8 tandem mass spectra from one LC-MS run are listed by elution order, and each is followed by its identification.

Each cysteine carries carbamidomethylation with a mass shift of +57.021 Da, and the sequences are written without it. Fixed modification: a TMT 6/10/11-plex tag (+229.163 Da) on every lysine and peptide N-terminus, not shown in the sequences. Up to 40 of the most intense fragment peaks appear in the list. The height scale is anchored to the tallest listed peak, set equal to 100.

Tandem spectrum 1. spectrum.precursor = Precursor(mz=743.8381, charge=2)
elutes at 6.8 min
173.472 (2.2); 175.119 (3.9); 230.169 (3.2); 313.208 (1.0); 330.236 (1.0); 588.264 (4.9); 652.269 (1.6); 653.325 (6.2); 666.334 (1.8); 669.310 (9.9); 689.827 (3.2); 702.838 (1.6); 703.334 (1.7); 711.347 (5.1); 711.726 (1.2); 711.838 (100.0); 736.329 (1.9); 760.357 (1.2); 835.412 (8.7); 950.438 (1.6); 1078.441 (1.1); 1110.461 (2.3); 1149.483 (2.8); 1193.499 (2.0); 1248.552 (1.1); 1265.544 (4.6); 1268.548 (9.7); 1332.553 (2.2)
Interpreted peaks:
- 175.12: y1
- 230.17: tag ion
- 588.26: b3-CH4SO
- 652.27: b3
- 711.84: precursor-CH4SO(2+)
- 760.36: b5-CH4SO
- 835.41: y8
- 950.44: y9
- 1110.46: y10
- 1149.48: b9-CH4SO
- 1248.55: b10-CH4SO
Likeliest peptide: M(+15.99)CDATGTCAVR - 90%
Precursor mass error: +2.6 ppm
Bond coverage: 4 of 10
Neutral mass: 1485.662 Da
Residues the ladder does not order: A4-V10

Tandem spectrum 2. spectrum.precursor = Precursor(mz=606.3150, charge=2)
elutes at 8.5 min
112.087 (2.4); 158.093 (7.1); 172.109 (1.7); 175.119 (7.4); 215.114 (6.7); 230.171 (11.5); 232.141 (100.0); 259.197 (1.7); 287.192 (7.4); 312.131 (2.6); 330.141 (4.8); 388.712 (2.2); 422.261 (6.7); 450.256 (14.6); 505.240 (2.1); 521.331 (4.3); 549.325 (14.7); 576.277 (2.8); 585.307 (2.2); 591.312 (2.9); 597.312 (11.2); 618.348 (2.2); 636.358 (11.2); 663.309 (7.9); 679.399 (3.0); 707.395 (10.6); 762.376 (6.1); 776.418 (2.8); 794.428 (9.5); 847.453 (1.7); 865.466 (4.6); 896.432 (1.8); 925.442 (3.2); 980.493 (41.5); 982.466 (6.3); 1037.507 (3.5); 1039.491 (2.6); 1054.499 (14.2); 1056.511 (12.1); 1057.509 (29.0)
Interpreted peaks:
- 112.09: Imm-R-NH3
- 158.09: y1-NH3
- 175.12: y1
- 215.11: y2-NH3
- 230.17: tag ion
- 232.14: y2
- 259.20: a1
- 287.19: b1
- 330.14: y3-NH3
- 422.26: a2
- 450.26: b2
- 505.24: y5
- 521.33: a3
- 549.33: b3
- 576.28: y6
- 597.31: precursor-H2O(2+)
- 618.35: b4-H2O
- 636.36: b4
- 663.31: y7
- 679.40: a5
- 707.40: b5
- 762.38: y8
- 776.42: b6-H2O
- 794.43: b6
- 847.45: b7-H2O
- 865.47: b7
- 925.44: y9
- 980.49: b8
- 1037.51: b9
Likeliest peptide: GYVSASADGR - 99%
Precursor mass error: +0.8 ppm
Bond coverage: 9 of 9
Neutral mass: 1210.615 Da
Residues the ladder does not order: none

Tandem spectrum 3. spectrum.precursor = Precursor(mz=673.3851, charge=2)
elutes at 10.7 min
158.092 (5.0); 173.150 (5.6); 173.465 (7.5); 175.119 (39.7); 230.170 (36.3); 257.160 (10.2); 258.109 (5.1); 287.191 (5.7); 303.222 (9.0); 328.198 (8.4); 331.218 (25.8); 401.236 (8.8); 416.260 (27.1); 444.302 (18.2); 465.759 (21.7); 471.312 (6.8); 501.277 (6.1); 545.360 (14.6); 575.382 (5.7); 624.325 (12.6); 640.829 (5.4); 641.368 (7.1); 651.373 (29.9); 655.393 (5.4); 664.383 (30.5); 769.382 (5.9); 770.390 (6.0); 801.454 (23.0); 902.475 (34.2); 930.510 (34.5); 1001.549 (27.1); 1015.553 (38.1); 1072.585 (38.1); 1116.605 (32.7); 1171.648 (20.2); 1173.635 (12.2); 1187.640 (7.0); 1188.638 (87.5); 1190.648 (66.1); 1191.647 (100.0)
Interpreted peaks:
- 158.09: y1-NH3
- 175.12: y1
- 230.17: tag ion
- 257.16: y2-NH3
- 258.11: int. QE
- 303.22: a1
- 328.20: y3-NH3
- 331.22: b1
- 416.26: y4
- 444.30: b2
- 655.39: b4-H2O
- 664.38: precursor-H2O(2+)
- 902.48: y8
- 930.51: b6
- 1001.55: b7
- 1015.55: y9
- 1072.59: b8
- 1171.65: b9
Likeliest peptide: TLTQQEAAVR - 99%
Precursor mass error: -0.6 ppm
Bond coverage: 6 of 9
Neutral mass: 1344.756 Da
Residues the ladder does not order: T3-E6

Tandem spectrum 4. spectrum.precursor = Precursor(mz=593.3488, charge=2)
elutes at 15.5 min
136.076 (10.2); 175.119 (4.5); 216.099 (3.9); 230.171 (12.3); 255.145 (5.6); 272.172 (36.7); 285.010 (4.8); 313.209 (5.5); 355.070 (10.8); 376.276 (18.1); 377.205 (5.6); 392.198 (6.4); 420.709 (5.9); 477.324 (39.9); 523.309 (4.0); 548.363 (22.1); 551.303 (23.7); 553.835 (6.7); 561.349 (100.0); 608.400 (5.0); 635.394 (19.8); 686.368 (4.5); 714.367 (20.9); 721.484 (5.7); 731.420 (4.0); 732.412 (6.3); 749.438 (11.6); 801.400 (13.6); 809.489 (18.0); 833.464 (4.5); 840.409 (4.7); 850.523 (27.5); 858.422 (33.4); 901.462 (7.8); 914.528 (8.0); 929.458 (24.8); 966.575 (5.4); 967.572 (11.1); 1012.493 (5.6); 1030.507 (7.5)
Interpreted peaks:
- 175.12: y1
- 230.17: tag ion
- 255.15: y2-NH3
- 272.17: y2
- 377.21: b1
- 561.35: precursor-CH4SO(2+)
- 608.40: b4-CH4SO
- 721.48: b5-CH4SO
- 809.49: y7
- 850.52: b6-CH4SO
- 914.53: b6
Likeliest peptide: M(+15.99)PVVIEPR - 90%
Precursor mass error: +3.4 ppm
Bond coverage: 3 of 7
Neutral mass: 1184.683 Da
Residues the ladder does not order: P2-E6

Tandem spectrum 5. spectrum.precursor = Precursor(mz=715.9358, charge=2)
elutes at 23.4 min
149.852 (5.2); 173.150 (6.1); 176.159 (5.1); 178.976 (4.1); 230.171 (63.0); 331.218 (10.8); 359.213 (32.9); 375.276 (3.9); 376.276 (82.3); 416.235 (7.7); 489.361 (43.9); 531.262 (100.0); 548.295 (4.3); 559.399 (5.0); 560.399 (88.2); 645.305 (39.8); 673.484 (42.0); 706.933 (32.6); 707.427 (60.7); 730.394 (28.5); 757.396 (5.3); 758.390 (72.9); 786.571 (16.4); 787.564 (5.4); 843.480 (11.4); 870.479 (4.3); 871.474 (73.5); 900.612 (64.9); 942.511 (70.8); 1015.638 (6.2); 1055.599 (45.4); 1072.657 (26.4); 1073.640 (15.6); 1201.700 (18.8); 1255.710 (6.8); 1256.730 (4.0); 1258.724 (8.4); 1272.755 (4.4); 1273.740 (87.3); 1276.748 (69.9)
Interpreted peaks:
- 230.17: tag ion
- 331.22: a1
- 359.21: b1
- 376.28: y1
- 416.24: b2
- 489.36: y2
- 531.26: b3
- 560.40: y3
- 645.31: b4
- 673.48: y4
- 706.93: precursor-H2O(2+)
- 707.43: precursor-NH3(2+)
- 730.39: a5
- 758.39: b5
- 786.57: y5
- 843.48: a6
- 871.47: b6
- 900.61: y6
- 942.51: b7
- 1015.64: y7
- 1055.60: b8
- 1072.66: y8
Likeliest peptide: EGDNLIAIK - 99%
Precursor mass error: +1.7 ppm
Bond coverage: 8 of 8
Neutral mass: 1429.857 Da
Residues the ladder does not order: none

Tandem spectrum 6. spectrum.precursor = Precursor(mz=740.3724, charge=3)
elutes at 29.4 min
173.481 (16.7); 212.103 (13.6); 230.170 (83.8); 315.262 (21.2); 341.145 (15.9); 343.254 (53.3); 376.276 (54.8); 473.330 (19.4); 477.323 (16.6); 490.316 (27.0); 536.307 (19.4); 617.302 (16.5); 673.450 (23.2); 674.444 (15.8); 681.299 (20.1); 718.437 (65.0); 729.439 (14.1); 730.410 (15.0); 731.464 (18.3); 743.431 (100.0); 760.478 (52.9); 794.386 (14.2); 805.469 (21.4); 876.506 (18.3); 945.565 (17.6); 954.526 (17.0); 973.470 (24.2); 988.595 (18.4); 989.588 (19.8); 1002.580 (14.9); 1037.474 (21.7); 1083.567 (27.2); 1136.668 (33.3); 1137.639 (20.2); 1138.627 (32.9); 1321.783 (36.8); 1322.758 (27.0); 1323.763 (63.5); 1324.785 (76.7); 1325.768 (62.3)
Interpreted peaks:
- 230.17: tag ion
- 617.30: y6-CH4SO
- 681.30: y6
- 743.43: b4
- 794.39: y7
- 954.53: b6
- 973.47: y9-CH4SO
- 1037.47: y9
- 1083.57: b7
Likeliest peptide: VWLDPNEVNEISM(+15.99)ANSR - 90%
Precursor mass error: +2.8 ppm
Bond coverage: 6 of 16
Neutral mass: 2218.095 Da
Residues the ladder does not order: V1-D4, P5-N6, N9-E10, S12-R17

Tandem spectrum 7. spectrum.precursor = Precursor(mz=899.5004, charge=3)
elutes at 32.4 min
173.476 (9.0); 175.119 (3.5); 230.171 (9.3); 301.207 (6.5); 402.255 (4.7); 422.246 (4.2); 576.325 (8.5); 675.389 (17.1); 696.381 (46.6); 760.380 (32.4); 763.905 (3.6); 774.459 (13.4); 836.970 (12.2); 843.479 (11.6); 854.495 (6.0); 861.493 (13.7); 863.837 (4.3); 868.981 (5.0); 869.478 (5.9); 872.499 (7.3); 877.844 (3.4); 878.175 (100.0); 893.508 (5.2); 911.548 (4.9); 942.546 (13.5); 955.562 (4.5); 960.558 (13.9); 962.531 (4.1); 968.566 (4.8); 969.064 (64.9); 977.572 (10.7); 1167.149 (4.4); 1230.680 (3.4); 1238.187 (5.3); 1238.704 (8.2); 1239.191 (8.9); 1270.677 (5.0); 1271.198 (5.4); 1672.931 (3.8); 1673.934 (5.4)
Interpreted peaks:
- 175.12: y1
- 230.17: tag ion
- 301.21: b1
- 402.26: b2
- 576.33: b4
- 675.39: b5
- 696.38: y6-CH4SO
- 760.38: y6
- 763.91: y10(2+)
- 774.46: b6
- 836.97: y12-CH4SO(2+)
- 843.48: b7-H2O
- 861.49: b7
- 868.98: y12(2+)
- 869.48: y12(2+) isotope
- 878.18: precursor-CH4SO(3+)
- 893.51: precursor-H2O(3+)
- 911.55: b13(2+)
- 942.55: b8-H2O
- 960.56: b8
- 969.06: b14(2+)
- 977.57: int. PIFFKD
- 1672.93: y12-CH4SO
- 1673.93: y12-CH4SO isotope
Likeliest peptide: ATSSVVSVPIFFKDPM(+15.99)NINR - 99%
Precursor mass error: +0.8 ppm
Bond coverage: 11 of 19
Neutral mass: 2695.479 Da
Residues the ladder does not order: P9-I10, F11-K13, P15-N19

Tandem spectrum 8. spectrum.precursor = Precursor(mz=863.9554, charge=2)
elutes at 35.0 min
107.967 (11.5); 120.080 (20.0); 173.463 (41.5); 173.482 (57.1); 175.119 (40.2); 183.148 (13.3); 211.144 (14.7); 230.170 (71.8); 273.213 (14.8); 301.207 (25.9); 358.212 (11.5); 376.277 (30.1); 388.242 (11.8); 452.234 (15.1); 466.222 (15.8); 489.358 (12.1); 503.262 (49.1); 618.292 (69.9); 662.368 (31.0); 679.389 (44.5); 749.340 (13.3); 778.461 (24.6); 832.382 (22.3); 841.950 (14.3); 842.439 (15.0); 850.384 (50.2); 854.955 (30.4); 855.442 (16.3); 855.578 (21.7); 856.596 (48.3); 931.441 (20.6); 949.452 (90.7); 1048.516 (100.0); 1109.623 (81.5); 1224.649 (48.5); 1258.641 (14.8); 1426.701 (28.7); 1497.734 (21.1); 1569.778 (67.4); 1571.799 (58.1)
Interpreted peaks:
- 120.08: Imm-F
- 175.12: y1
- 183.15: int. PL-CO
- 211.14: int. PL
- 230.17: tag ion
- 273.21: a1
- 301.21: b1
- 358.21: int. PLF
- 388.24: b2
- 452.23: y3-NH3
- 503.26: b3
- 618.29: b4
- 662.37: y5-NH3
- 679.39: y5
- 749.34: b5
- 778.46: y6
- 832.38: b6-H2O
- 850.38: b6
- 854.96: precursor-H2O(2+)
- 855.44: precursor-NH3(2+)
- 931.44: b7-H2O
- 949.45: b7
- 1048.52: b8
- 1109.62: y9
- 1224.65: y10
- 1258.64: b10
- 1426.70: y12
Likeliest peptide: ASDDMTVVPLFFR - 99%
Precursor mass error: -0.0 ppm
Bond coverage: 10 of 12
Neutral mass: 1725.896 Da
Residues the ladder does not order: P9-L10

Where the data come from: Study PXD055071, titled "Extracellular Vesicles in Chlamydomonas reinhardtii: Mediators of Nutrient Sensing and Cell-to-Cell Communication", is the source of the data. The material is from Chlamydomonas reinhardtii. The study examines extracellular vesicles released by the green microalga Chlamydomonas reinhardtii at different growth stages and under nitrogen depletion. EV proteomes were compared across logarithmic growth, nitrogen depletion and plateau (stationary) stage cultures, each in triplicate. Recorded for this sample: material: extracellular vesicles from culture medium. Protein cleavage by trypsin. Fragmentation: HCD; instrument: Orbitrap Fusion.